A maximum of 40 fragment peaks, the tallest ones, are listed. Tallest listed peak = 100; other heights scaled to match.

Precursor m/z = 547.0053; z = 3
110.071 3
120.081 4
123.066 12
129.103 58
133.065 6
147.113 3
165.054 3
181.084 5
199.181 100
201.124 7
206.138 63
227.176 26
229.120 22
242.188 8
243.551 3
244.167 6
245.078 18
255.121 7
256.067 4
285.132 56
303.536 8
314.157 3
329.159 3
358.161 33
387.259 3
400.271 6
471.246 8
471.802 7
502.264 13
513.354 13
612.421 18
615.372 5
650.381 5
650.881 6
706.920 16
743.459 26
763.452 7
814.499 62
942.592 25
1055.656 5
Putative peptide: LLLDELKAMVIRPK - very high
Molecular formula: C75H135N19O19S
Calculated mass: 1637.9902 Da
Backbone bonds with an ion: 11 of 13
Protein match: DNA-directed RNA polymerase subunit beta (PF1564, Q8U0M3)
Position in protein: 1097-1110
Protein's organism: Pyrococcus furiosus
Neutral mass: 1637.994 Da
Residues the ladder does not order: D4-L6
Annotation:
y1-H2O: 129.10
y1: 147.11
a2: 199.18
LD-CO internal: 201.12
b2: 227.18
LD internal: 229.12
LK internal: 242.19
y2: 244.17
DE internal: 245.08
LDE internal: 358.16
y3: 400.27
LLDE internal: 471.25
y8^2+: 471.80
y4: 513.35
y5: 612.42
y11^2+: 650.38
y11^2+ 13C: 650.88
y12^2+: 706.92
y6: 743.46
y13^2+: 763.45
y7: 814.50
y8: 942.59

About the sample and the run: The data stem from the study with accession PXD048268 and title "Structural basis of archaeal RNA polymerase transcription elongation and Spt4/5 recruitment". The sample originates from Pyrococcus furiosus. Sample conditions: material: His-tag affinity eluate from cell lysate; genotype: His-tagged rpoD (RNA polymerase subunit D); treatment: pulldown bait: His-tagged RNA polymerase; time: 12 hours growth; medium: half-strength SME with yeast extract, peptone, pyruvate; setting: 95 °C, anaerobic. Proteolysis: trypsin. Mass spectrometer: Q Exactive HF.